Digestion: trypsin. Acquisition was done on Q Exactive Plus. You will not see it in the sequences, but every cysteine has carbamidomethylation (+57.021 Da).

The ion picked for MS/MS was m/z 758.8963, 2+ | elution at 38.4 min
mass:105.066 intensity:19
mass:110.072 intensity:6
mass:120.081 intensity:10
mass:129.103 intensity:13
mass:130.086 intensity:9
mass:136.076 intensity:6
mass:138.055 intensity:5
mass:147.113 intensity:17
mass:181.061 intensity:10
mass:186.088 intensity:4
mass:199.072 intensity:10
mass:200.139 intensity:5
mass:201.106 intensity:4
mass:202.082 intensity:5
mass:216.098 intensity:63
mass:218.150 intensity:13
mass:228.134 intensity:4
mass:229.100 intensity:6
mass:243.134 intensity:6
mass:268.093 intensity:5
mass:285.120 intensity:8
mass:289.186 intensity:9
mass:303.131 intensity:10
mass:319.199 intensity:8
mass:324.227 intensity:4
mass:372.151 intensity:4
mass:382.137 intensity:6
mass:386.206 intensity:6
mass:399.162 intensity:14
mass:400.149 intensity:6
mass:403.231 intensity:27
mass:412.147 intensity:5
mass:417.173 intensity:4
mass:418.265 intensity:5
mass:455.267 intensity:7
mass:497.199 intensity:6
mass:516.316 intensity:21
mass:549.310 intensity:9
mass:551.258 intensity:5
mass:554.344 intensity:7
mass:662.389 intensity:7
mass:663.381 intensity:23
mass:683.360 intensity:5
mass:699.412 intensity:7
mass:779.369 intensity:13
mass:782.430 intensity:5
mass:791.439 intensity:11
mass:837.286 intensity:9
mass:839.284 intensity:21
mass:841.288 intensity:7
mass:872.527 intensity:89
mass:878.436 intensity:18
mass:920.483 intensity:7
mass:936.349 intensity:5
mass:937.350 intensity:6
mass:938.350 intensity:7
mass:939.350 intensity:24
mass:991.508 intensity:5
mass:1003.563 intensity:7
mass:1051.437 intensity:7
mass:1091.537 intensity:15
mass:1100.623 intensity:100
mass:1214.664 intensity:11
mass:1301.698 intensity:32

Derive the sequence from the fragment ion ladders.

The neutral mass of the precursor (m/z 758.8963, 2+) is 1515.778 Da.

The y-ion series, read from the C-terminus, with a start of 19.018 (water plus a proton):
y1 147.113: +128.095 = K
y2 218.150: +71.037 = A
y3 319.199: +101.049 = T
y4 418.265: +99.066 = V
y5 549.310: +131.045 = M
y6 662.389: +113.079 = L/I
y8 872.527: +210.138 = a gap consistent with L/I + P
y9 1003.563: +131.036 = M
y10 1100.623: +97.060 = P
y11 1214.664: +114.041 = N
y12 1301.698: +87.034 = S
From the end of the y ladder to the whole peptide (MH+): 215.09 = a gap consistent with N + T, or Q + S

The b series goes from the N-terminus, and its starting value is a proton (1.007):
b2 216.098: +215.091 = a gap consistent with N + T, or Q + S
b3 303.131: +87.033 = S
b4 417.173: +114.042 = N

Together the steps give [215.091 Da]SNPM[210.138 Da]LMVTAK, with each open stretch written as its mass. L is written for L/I.

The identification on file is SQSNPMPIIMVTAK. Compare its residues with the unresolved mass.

215.091: SQ, 215.091 by calculation
210.138: PI, 210.137 by calculation
Total: 1515.779 Da calculated, 1515.778 Da from the precursor.

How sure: confident
Identified fragments: 129.103 y1-18 | 130.086 y1-17 | 147.113 y1 | 199.072 b2-17 | 200.139 y2-18 | 201.106 int. PM-28 | 202.082 int. SN | 216.098 b2 | 218.150 y2 | 229.100 int. PM | 285.120 b3-18 | 303.131 b3 | 319.199 y3 | 324.227 int. PII | 399.162 b4-18 | 400.149 b4-17 | 417.173 b4 | 418.265 y4 | 455.267 int. MPII | 497.199 b5-17 | 549.310 y5 | 662.389 y6 | 683.360 int. PMPIIM | 872.527 y8 | 1003.563 y9 | 1100.623 y10 | 1214.664 y11 | 1301.698 y12